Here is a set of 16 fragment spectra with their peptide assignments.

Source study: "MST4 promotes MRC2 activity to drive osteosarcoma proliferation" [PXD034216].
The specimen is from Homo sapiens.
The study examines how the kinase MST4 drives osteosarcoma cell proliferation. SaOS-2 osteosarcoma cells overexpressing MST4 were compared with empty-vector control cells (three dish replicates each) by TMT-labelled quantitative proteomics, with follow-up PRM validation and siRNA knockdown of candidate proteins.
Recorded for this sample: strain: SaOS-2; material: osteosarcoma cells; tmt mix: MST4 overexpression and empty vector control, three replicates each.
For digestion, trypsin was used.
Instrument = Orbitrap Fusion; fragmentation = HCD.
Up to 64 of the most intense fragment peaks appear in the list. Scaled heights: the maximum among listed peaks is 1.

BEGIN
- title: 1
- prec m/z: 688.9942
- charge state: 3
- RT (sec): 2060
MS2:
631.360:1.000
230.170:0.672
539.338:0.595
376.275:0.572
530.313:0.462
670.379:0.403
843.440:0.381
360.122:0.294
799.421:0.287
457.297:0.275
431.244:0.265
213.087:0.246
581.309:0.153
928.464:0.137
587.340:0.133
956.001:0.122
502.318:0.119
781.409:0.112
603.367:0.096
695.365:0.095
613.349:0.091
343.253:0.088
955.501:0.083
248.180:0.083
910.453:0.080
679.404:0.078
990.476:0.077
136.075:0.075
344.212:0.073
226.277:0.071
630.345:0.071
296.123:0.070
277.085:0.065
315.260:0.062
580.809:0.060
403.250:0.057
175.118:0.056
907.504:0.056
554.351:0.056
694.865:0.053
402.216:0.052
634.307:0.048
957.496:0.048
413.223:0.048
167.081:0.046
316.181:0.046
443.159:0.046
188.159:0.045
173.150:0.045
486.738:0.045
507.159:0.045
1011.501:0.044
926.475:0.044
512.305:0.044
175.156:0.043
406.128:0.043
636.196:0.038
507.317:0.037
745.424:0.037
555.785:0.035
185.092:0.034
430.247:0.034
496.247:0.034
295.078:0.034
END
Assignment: (tmt)-NSVTPDM(ox)M(ox)EEMYK(tmt)
How sure: 0.99
Competing matches: none close
Labelled peaks:
* 631.360 = b_4
* 230.170 = tag ion
* 539.338 = y_2
* 376.275 = y_1
* 530.313 = b_3
* 670.379 = y_3
* 843.440 = b_6
* 360.122 = internal PDM(ox)
* 799.421 = y_4
* 431.244 = b_2
* 213.087 = internal PD
* 928.464 = y_5
* 502.318 = a_3
* 781.409 = y_4-H2O
* 603.367 = a_4
* 613.349 = b_4-H2O
* 910.453 = y_5-H2O
* 990.476 = b_7
* 136.075 = imm. Y
* 344.212 = b_1
* 277.085 = internal M(ox)E
* 403.250 = a_2
* 507.159 = internal PDM(ox)M(ox)
* 1011.501 = y_6-CH4SO
* 926.475 = b_7-CH4SO
* 512.305 = b_3-H2O
* 406.128 = internal M(ox)EE
* 636.196 = internal PDM(ox)M(ox)E
* 185.092 = internal PD-CO
* 295.078 = internal M(ox)M(ox)

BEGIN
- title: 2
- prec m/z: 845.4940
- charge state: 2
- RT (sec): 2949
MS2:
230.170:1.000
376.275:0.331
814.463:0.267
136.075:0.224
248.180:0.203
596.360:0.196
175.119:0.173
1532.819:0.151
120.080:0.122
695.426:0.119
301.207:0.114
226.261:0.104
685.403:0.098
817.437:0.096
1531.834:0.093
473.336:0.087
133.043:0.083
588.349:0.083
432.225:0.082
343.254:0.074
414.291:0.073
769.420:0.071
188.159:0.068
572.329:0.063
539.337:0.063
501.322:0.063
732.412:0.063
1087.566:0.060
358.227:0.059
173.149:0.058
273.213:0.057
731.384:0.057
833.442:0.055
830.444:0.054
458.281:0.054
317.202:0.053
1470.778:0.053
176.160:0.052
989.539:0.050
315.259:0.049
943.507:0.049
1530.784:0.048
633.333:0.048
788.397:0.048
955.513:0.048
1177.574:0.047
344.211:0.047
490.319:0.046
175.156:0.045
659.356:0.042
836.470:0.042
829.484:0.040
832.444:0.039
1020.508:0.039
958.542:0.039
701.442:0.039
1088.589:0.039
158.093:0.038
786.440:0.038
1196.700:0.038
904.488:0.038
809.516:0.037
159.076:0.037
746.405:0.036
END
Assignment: (tmt)-ALSSLQEELNK(tmt)
How sure: 0.99
Competing matches: none close
Labelled peaks:
* 230.170 = tag ion
* 376.275 = y_1
* 301.207 = b_1
* 473.336 = a_3
* 588.349 = b_4
* 414.291 = b_2
* 501.322 = b_3
* 1087.566 = b_8
* 273.213 = a_1
* 989.539 = y_6
* 490.319 = y_2
* 829.484 = b_6
* 958.542 = b_7
* 701.442 = b_5

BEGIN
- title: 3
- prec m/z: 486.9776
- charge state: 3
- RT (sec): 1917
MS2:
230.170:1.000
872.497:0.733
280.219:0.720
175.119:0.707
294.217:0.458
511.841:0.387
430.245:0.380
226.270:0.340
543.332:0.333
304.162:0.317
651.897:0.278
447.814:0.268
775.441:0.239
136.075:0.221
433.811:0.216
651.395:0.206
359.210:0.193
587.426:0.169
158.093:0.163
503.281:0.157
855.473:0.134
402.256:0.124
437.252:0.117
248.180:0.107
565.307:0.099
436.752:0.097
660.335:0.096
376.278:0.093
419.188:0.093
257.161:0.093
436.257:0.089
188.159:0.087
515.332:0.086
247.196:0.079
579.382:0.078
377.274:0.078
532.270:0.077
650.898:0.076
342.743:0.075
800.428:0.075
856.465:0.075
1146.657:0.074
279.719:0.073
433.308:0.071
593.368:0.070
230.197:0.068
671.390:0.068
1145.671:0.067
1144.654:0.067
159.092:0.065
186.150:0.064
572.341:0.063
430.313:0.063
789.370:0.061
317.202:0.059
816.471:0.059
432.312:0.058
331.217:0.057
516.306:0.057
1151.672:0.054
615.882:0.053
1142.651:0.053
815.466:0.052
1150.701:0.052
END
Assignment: (tmt)-K(tmt)PPIQYVR
How sure: 0.99
Competing matches: none close
Labelled peaks:
* 230.170 = tag ion
* 872.497 = y_7
* 175.119 = y_1
* 294.217 = b_1^2
* 511.841 = b_5^2
* 447.814 = b_4^2
* 775.441 = y_6
* 136.075 = imm. Y
* 587.426 = b_1
* 158.093 = y_1-NH3
* 855.473 = y_7-NH3
* 437.252 = y_3
* 565.307 = y_4
* 436.752 = y_7^2
* 257.161 = y_2-NH3
* 436.257 = internal PPIQ
* 342.743 = b_2^2
* 593.368 = b_6^2

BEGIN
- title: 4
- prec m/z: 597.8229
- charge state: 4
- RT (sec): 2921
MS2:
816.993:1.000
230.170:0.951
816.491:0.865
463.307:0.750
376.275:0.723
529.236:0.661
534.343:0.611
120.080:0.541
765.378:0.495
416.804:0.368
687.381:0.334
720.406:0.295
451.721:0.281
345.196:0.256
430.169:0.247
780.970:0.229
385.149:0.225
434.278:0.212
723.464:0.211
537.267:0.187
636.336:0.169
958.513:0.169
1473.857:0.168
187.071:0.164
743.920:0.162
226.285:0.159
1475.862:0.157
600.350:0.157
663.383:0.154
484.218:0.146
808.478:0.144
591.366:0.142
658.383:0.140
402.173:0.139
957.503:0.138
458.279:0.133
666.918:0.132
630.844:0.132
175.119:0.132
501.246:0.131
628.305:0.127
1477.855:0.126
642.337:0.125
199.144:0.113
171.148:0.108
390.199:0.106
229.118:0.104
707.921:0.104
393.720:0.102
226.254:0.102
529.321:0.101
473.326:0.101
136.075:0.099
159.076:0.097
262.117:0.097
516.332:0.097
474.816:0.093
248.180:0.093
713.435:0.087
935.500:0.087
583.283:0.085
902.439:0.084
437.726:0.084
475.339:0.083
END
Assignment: (tmt)-C(cam)FVEHILC(cam)TK(tmt)PLPC(cam)R
How sure: 0.99
Competing matches: none close
Labelled peaks:
* 230.170 = tag ion
* 120.080 = imm. F
* 765.378 = b_4
* 687.381 = y_9^2
* 451.721 = b_5^2
* 537.267 = b_2
* 636.336 = b_3
* 743.920 = y_10^2
* 630.844 = y_8^2
* 175.119 = y_1
* 642.337 = y_5
* 390.199 = b_1
* 902.439 = b_5

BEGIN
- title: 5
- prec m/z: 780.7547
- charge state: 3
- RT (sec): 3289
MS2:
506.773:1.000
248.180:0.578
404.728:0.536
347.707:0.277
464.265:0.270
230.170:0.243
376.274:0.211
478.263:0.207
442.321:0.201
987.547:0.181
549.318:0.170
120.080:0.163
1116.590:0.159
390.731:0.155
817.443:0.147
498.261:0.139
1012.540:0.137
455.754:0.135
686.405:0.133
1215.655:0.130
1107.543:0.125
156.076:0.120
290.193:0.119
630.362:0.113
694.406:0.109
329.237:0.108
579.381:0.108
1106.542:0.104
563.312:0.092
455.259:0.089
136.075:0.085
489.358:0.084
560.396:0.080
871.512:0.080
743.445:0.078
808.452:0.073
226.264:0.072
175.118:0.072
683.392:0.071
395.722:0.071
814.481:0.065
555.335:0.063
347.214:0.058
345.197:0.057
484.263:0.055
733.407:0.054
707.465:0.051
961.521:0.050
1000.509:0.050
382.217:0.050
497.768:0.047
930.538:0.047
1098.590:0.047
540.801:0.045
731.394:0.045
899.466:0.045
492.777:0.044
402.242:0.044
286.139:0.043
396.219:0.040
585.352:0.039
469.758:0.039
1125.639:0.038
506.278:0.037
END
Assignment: (tmt)-DPLQTDTLQNDYFAIK(tmt)
How sure: 0.90
Competing matches: none close
Labelled peaks:
* 230.170 = tag ion
* 376.274 = y_1
* 120.080 = imm. F
* 136.075 = imm. Y
* 489.358 = y_2
* 560.396 = y_3
* 683.392 = b_4
* 555.335 = b_3
* 345.197 = b_1
* 707.465 = y_4
* 1000.509 = b_7
* 899.466 = b_6

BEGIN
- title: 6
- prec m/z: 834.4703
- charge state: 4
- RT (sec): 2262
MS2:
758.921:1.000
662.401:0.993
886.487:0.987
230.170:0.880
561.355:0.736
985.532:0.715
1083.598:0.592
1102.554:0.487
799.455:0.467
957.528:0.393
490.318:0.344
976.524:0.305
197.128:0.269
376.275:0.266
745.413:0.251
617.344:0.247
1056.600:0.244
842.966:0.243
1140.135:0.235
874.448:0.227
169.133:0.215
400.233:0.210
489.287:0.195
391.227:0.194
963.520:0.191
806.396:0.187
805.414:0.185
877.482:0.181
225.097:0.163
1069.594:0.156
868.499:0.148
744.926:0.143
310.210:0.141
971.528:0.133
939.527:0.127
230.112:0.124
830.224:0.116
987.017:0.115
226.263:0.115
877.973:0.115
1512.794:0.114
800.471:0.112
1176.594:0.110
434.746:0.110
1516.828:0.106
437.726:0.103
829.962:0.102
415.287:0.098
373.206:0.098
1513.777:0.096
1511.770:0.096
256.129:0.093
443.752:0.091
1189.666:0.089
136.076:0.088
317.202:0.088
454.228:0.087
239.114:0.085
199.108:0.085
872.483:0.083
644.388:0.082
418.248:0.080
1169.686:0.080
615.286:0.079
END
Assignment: (tmt)-STAQQELDGK(tmt)PASPTPVIVASHTANK(tmt)
How sure: 0.99
Competing matches: none close
Labelled peaks:
* 758.921 = b_10^2
* 662.401 = y_4
* 886.487 = y_6
* 230.170 = tag ion
* 561.355 = y_3
* 985.532 = b_15^2
* 1083.598 = b_17^2
* 1102.554 = b_8
* 799.455 = y_5
* 957.528 = y_7
* 490.318 = y_2
* 976.524 = b_15-H2O^2
* 197.128 = internal PV
* 376.275 = y_1
* 617.344 = b_4
* 1056.600 = y_8
* 842.966 = b_12^2
* 1140.135 = b_18^2
* 874.448 = b_6
* 169.133 = internal PV-CO
* 400.233 = y_5^2
* 489.287 = b_3
* 391.227 = y_5-H2O^2
* 877.482 = b_13-H2O^2
* 225.097 = internal SH
* 310.210 = internal PVI
* 939.527 = y_7-H2O
* 877.973 = b_13-NH3^2
* 434.746 = y_6-H2O^2
* 1516.828 = b_10
* 829.962 = precursor-H2O^4
* 415.287 = internal GK(tmt)
* 256.129 = internal PAS
* 443.752 = y_6^2
* 1189.666 = b_19^2
* 317.202 = b_1
* 454.228 = internal PASPT
* 239.114 = internal HT
* 199.108 = internal PT
* 644.388 = y_4-H2O
* 418.248 = b_2
* 1169.686 = y_9

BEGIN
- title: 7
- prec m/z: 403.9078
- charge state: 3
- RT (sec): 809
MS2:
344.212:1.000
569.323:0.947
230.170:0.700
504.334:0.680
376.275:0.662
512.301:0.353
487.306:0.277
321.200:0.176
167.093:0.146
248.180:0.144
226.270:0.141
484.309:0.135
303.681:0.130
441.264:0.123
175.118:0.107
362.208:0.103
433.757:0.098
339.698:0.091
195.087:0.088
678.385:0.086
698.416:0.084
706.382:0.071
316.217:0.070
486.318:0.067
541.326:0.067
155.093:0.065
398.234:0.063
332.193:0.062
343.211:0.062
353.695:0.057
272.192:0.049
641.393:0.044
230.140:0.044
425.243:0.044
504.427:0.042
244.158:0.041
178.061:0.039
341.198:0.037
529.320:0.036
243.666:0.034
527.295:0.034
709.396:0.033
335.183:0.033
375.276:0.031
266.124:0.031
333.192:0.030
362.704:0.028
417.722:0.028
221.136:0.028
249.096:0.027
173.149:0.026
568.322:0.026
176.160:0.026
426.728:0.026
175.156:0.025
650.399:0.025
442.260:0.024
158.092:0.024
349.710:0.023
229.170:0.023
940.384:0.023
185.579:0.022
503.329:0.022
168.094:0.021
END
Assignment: (tmt)-NPAGHQK(tmt)
How sure: 0.99
Competing matches: none close
Labelled peaks:
* 344.212 = b_1
* 569.323 = b_4
* 230.170 = tag ion
* 504.334 = y_2
* 376.275 = y_1
* 512.301 = b_3
* 487.306 = y_2-NH3
* 321.200 = y_3^2
* 167.093 = internal GH-CO
* 484.309 = a_3
* 441.264 = b_2
* 433.757 = y_6^2
* 195.087 = internal GH
* 678.385 = a_5
* 698.416 = y_4
* 706.382 = b_5
* 316.217 = a_1
* 541.326 = a_4
* 398.234 = precursor-NH3^3
* 353.695 = b_5^2
* 641.393 = y_3
* 425.243 = y_6-NH3^2
* 244.158 = y_2-NH3^2
* 341.198 = y_4-NH3^2
* 266.124 = internal HQ
* 417.722 = b_6^2
* 349.710 = y_4^2
* 168.094 = internal GH-CO iso1

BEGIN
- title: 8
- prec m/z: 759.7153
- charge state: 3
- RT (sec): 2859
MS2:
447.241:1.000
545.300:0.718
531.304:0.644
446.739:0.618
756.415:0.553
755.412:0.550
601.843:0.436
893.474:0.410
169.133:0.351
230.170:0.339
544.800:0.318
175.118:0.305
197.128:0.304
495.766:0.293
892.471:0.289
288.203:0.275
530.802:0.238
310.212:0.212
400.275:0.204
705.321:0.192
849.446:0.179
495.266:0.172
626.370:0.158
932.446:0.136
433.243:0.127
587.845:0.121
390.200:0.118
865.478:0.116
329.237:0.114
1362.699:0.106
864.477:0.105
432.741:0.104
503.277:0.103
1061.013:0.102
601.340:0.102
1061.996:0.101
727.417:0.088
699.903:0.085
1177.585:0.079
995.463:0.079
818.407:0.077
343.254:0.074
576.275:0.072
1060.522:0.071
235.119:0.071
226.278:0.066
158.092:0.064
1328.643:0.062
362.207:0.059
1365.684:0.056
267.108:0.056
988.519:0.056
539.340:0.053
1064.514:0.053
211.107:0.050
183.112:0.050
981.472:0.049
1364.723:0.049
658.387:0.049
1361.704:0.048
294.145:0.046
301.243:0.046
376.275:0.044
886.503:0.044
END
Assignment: (tmt)-C(cam)WELNPQDRPSFTELR
How sure: 0.90
Competing matches: none close
Labelled peaks:
* 230.170 = tag ion
* 175.118 = y_1
* 288.203 = y_2
* 705.321 = b_3
* 849.446 = y_7
* 932.446 = b_5
* 390.200 = b_1
* 503.277 = y_8^2
* 995.463 = b_14^2
* 818.407 = b_4
* 576.275 = b_2
* 158.092 = y_1-NH3
* 1328.643 = y_11-NH3
* 362.207 = a_1
* 988.519 = y_8-NH3

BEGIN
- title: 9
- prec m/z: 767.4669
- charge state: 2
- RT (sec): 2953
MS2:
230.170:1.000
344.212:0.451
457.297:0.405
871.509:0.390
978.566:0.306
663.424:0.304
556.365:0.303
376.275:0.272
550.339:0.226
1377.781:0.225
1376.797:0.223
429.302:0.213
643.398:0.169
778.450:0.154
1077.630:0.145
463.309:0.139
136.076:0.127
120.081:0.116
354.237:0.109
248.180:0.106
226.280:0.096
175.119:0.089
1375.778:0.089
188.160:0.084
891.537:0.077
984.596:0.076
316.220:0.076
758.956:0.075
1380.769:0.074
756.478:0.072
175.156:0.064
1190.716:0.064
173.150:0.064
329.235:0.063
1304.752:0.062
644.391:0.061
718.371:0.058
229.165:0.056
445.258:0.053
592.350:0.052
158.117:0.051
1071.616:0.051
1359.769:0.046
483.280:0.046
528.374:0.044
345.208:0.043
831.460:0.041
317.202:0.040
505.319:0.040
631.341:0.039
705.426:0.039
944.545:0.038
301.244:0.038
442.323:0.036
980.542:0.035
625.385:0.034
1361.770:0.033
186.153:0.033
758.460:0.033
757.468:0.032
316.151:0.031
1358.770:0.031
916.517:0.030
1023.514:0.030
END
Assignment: (tmt)-NLVSLDISSK(tmt)
How sure: 0.99
Competing matches: none close
Labelled peaks:
* 230.170 = tag ion
* 344.212 = b_1
* 457.297 = b_2
* 871.509 = b_6
* 978.566 = y_7
* 663.424 = y_4
* 556.365 = b_3
* 376.275 = y_1
* 550.339 = y_3
* 429.302 = a_2
* 643.398 = b_4
* 778.450 = y_5
* 1077.630 = y_8
* 463.309 = y_2
* 891.537 = y_6
* 984.596 = b_7
* 316.220 = a_1
* 758.956 = precursor-NH3^2
* 756.478 = b_5
* 1190.716 = y_9
* 1071.616 = b_8
* 528.374 = a_3
* 625.385 = b_4-H2O
* 758.460 = precursor-H2O^2
* 316.151 = internal SLD

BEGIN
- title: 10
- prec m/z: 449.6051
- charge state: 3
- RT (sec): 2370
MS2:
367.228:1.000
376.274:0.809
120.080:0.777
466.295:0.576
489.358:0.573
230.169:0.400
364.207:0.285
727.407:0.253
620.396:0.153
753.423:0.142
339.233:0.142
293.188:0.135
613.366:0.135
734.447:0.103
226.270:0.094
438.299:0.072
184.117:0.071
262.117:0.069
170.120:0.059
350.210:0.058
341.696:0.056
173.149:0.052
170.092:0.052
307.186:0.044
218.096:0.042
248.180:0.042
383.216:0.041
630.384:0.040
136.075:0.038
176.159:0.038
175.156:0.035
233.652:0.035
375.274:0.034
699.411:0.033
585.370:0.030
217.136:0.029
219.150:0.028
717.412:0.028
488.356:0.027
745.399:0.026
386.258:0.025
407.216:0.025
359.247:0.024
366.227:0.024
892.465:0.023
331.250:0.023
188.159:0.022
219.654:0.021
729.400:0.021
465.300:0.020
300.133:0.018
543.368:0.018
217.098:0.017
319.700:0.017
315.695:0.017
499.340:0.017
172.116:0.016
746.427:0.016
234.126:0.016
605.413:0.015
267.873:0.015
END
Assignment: (tmt)-HVFNMLK(tmt)
How sure: 0.99
Competing matches: none close
Labelled peaks:
* 367.228 = b_1
* 376.274 = y_1
* 120.080 = imm. F
* 466.295 = b_2
* 489.358 = y_2
* 230.169 = tag ion
* 364.207 = b_4^2
* 727.407 = b_4
* 620.396 = y_3
* 339.233 = a_1
* 613.366 = b_3
* 734.447 = y_4
* 438.299 = a_2
* 184.117 = b_1^2
* 262.117 = internal FN
* 307.186 = b_3^2
* 233.652 = b_2^2
* 699.411 = a_4
* 585.370 = a_3
* 717.412 = y_4-NH3
* 359.247 = y_1-NH3

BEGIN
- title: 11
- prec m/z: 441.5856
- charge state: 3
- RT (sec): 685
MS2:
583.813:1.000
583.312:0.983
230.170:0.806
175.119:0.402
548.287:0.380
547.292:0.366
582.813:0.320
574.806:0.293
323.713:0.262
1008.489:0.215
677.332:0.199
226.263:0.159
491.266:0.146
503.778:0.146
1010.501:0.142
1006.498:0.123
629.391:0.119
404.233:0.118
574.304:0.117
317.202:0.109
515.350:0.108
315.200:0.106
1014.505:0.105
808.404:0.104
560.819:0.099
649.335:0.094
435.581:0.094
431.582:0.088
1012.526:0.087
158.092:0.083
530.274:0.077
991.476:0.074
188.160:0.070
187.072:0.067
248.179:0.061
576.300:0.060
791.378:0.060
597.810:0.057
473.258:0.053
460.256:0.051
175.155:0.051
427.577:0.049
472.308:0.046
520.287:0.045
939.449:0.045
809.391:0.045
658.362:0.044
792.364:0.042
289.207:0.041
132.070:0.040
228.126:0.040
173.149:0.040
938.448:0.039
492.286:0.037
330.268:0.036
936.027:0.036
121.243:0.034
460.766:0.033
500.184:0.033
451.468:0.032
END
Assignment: (tmt)-SSSGENK(tmt)R
How sure: 0.99
Competing matches: none close
Labelled peaks:
* 230.170 = tag ion
* 175.119 = y_1
* 548.287 = b_4
* 323.713 = y_3^2
* 677.332 = b_5
* 491.266 = b_3
* 503.778 = y_7^2
* 629.391 = y_3-NH3
* 404.233 = b_2
* 317.202 = b_1
* 515.350 = y_2-NH3
* 315.200 = y_3-NH3^2
* 649.335 = a_5
* 435.581 = precursor-H2O^3
* 158.092 = y_1-NH3
* 530.274 = b_4-H2O
* 791.378 = b_6
* 473.258 = b_3-H2O
* 460.256 = y_6^2
* 289.207 = a_1

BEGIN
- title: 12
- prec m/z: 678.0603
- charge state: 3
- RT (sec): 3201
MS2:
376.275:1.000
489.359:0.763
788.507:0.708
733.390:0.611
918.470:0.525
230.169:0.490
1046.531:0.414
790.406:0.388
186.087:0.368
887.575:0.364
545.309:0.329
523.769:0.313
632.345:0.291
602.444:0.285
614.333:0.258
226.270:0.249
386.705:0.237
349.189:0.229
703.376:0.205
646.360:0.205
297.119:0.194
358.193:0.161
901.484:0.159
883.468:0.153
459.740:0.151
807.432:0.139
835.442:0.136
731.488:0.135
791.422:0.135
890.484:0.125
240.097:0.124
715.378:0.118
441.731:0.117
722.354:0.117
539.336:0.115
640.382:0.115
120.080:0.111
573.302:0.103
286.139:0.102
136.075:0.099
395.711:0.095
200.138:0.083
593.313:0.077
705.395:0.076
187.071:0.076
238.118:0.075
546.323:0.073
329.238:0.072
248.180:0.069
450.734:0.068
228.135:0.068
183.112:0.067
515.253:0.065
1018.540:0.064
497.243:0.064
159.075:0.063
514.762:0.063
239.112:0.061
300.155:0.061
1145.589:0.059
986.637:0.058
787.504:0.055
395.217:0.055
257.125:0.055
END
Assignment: (tmt)-VTDSTGQQVVGELLK(tmt)
How sure: 0.99
Competing matches: none close
Labelled peaks:
* 376.275 = y_1
* 489.359 = y_2
* 788.507 = y_5
* 733.390 = b_5
* 918.470 = b_7
* 230.169 = tag ion
* 1046.531 = b_8
* 790.406 = b_6
* 186.087 = internal GQ
* 887.575 = y_6
* 545.309 = b_3
* 632.345 = b_4
* 602.444 = y_3
* 614.333 = b_4-H2O
* 731.488 = y_4
* 715.378 = b_5-H2O
* 286.139 = internal VGE
* 200.138 = internal QV-CO
* 705.395 = a_5
* 187.071 = internal GE
* 329.238 = b_1
* 228.135 = internal QV
* 1018.540 = a_8
* 159.075 = internal TG
* 300.155 = internal GEL
* 1145.589 = b_9
* 986.637 = y_7
* 257.125 = internal QQ

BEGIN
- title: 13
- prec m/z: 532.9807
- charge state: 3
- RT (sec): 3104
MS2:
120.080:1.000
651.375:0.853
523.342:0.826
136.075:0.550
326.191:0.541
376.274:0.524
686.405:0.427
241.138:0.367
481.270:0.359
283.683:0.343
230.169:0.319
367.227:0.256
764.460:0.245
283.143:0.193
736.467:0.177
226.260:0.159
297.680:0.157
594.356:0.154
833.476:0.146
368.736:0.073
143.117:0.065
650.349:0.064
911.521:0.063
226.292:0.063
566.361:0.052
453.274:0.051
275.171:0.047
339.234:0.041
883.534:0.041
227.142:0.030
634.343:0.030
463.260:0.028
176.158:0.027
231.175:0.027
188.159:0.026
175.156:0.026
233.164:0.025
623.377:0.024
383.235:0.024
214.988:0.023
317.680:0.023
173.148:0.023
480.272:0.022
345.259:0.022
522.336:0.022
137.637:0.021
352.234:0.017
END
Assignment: (tmt)-HNLGIFYFK(tmt)
How sure: 0.99
Competing matches: none close
Labelled peaks:
* 120.080 = imm. F
* 651.375 = b_4
* 523.342 = y_2
* 136.075 = imm. Y
* 326.191 = b_4^2
* 376.274 = y_1
* 686.405 = y_3
* 241.138 = b_2^2
* 481.270 = b_2
* 230.169 = tag ion
* 367.227 = b_1
* 764.460 = b_5
* 736.467 = a_5
* 297.680 = b_3^2
* 594.356 = b_3
* 833.476 = y_4
* 911.521 = b_6
* 566.361 = a_3
* 453.274 = a_2
* 339.234 = a_1
* 883.534 = a_6
* 634.343 = b_4-NH3
* 463.260 = b_2-H2O
* 231.175 = tag ion iso1
* 623.377 = a_4
* 317.680 = b_4-NH3^2

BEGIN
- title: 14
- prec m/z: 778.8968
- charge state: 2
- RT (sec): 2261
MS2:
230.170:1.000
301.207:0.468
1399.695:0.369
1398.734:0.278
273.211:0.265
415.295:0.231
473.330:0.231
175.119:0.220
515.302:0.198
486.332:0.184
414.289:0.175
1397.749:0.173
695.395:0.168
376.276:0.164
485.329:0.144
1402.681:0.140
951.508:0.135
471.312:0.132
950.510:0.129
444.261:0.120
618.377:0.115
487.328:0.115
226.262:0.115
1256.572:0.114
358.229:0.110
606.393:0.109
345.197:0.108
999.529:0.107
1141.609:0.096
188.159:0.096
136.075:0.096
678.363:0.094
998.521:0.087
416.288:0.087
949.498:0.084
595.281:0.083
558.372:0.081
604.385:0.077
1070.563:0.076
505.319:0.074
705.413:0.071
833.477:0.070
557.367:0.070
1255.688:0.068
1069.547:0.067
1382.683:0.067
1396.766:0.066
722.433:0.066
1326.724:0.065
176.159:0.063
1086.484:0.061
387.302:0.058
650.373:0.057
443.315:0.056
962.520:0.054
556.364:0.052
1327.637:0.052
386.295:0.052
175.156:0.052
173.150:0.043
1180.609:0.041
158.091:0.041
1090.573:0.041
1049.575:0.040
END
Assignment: (tmt)-AGLFSQEQYER
How sure: 0.99
Competing matches: none close
Labelled peaks:
* 230.170 = tag ion
* 301.207 = b_1
* 273.211 = a_1
* 175.119 = y_1
* 471.312 = b_3
* 618.377 = b_4
* 358.229 = b_2
* 136.075 = imm. Y
* 595.281 = y_4
* 705.413 = b_5
* 833.477 = b_6
* 1382.683 = b_10
* 1086.484 = y_8
* 443.315 = a_3
* 962.520 = b_7
* 158.091 = y_1-NH3
* 1090.573 = b_8

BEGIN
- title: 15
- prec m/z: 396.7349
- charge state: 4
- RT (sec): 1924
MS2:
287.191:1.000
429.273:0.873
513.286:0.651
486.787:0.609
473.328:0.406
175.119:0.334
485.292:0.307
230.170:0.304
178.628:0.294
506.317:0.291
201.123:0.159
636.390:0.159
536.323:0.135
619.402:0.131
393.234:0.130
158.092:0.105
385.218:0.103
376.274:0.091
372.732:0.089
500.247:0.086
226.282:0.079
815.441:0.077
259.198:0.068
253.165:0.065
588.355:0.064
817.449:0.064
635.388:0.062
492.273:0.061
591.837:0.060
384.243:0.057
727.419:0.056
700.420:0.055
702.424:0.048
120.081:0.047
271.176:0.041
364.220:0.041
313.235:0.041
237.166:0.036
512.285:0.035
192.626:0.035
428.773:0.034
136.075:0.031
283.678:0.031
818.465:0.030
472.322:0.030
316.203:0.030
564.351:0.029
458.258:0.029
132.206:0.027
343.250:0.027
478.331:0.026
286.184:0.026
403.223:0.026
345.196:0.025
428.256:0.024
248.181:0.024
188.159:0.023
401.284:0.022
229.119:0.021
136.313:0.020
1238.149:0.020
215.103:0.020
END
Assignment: (tmt)-GPEVDIRDPK(tmt)
How sure: 0.99
Competing matches: none close
Labelled peaks:
* 287.191 = b_1
* 429.273 = y_5^2
* 513.286 = b_3
* 486.787 = y_6^2
* 473.328 = y_2
* 485.292 = a_3
* 230.170 = tag ion
* 201.123 = internal EV-CO
* 536.323 = y_7^2
* 385.218 = internal DIR
* 376.274 = y_1
* 372.732 = y_4^2
* 500.247 = internal DIRD
* 259.198 = a_1
* 588.355 = y_3
* 591.837 = y_8-H2O^2
* 384.243 = b_2
* 364.220 = y_4-NH3^2
* 237.166 = y_2^2
* 229.119 = internal EV
* 215.103 = internal VD

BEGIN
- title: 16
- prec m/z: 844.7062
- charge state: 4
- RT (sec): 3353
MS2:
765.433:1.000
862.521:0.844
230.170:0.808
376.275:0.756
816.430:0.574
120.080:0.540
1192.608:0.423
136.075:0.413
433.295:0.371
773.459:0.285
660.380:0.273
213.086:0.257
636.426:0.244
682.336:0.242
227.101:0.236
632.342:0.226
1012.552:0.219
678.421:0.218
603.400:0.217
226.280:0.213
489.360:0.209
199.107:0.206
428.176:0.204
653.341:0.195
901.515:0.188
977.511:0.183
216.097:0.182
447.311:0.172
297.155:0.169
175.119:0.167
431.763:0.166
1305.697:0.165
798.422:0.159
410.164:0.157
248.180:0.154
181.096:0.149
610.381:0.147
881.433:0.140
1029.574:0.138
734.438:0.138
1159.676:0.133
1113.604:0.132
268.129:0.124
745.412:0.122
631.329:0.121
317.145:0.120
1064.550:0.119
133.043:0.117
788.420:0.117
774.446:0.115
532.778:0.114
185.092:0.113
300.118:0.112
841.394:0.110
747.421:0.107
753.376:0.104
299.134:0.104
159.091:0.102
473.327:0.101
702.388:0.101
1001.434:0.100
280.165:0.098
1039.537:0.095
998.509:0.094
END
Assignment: (tmt)-VSESPSPVTTNTPAQFASVSPTVPEFLK(tmt)
How sure: 0.90
Competing matches: none close
Labelled peaks:
* 862.521 = y_5
* 230.170 = tag ion
* 376.275 = y_1
* 816.430 = b_6
* 120.080 = imm. F
* 636.426 = y_3
* 632.342 = b_4
* 1012.552 = b_8
* 489.360 = y_2
* 297.155 = internal PAQ
* 431.763 = y_5^2
* 798.422 = b_6-H2O
* 1159.676 = y_8
* 1113.604 = b_9
* 317.145 = internal TTN
* 299.134 = internal TTN-H2O